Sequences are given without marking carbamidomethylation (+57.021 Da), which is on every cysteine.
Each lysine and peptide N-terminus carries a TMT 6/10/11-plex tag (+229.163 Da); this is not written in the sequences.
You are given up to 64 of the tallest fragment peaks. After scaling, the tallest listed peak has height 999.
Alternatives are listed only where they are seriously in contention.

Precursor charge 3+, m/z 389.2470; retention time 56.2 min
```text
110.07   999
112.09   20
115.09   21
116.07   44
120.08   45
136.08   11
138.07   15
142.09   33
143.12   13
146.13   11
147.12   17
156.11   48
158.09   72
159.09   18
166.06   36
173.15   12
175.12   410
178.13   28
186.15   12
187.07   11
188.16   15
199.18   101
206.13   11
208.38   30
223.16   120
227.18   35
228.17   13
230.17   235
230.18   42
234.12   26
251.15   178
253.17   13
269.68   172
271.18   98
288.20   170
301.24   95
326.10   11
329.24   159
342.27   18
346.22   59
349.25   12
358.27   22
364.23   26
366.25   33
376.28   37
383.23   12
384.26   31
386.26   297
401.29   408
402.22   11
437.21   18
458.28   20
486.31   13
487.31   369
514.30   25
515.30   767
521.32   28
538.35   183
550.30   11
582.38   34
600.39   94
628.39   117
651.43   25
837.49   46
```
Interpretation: VGEIHLLR
Certainty: secure
PTMs: only the fixed ones
Formula: C50[13C]4H93N14[15N]O13
Intensity explained: 87%
Backbone bonds with an ion: 7 of 7
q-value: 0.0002
Source protein: Signal transducer and activator of transcription 6 (STAT6, P42226)
Taxon: Homo sapiens
What each peak is:
```text
110.07   999 "imm(H)"
112.09   20 "imm(R-17)"
115.09   21 "none"
116.07   44 "none"
120.08   45 "none"
136.08   11 "none"
138.07   15 "none"
142.09   33 "none"
143.12   13 "none"
146.13   11 "none"
147.12   17 "none"
156.11   48 "none"
158.09   72 "y1-17"
159.09   18 "none"
166.06   36 "none"
173.15   12 "none"
175.12   410 "y1"
178.13   28 "none"
186.15   12 "none"
187.07   11 "internal GE"
188.16   15 "none"
199.18   101 "internal LL-28"
206.13   11 "none"
208.38   30 "none"
223.16   120 "internal IH-28"
227.18   35 "internal LL"
228.17   13 "none"
230.17   235 "intact tag"
230.18   42 "none"
234.12   26 "none"
251.15   178 "internal IH"
253.17   13 "none"
269.68   172 "y4^2"
271.18   98 "y2-17"
288.20   170 "y2"
301.24   95 "a1"
326.10   11 "none"
329.24   159 "b1"
342.27   18 "none"
346.22   59 "none"
349.25   12 "none"
358.27   22 "a2"
364.23   26 "internal IHL"
366.25   33 "none"
376.28   37 "none"
383.23   12 "b5^2"
384.26   31 "y3-17"
386.26   297 "b2"
401.29   408 "y3"
402.22   11 "none"
437.21   18 "internal GEIH"
458.28   20 "none"
486.31   13 "none"
487.31   369 "a3"
514.30   25 "none"
515.30   767 "b3"
521.32   28 "y4-17"
538.35   183 "y4"
550.30   11 "none"
582.38   34 "none"
600.39   94 "a4"
628.39   117 "b4"
651.43   25 "y5"
837.49   46 "y7"
```

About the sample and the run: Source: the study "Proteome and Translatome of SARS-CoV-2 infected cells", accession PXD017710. The sample analysed here came from Homo sapiens. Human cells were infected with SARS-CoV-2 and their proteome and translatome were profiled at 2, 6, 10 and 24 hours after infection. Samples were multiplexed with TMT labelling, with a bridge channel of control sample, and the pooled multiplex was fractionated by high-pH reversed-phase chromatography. Recorded for this sample: run type: fraction series; material: cells; fraction: 5. Digestion of the proteins employed trypsin. The fragmentation method was HCD, and the measurements were made on Q Exactive HF.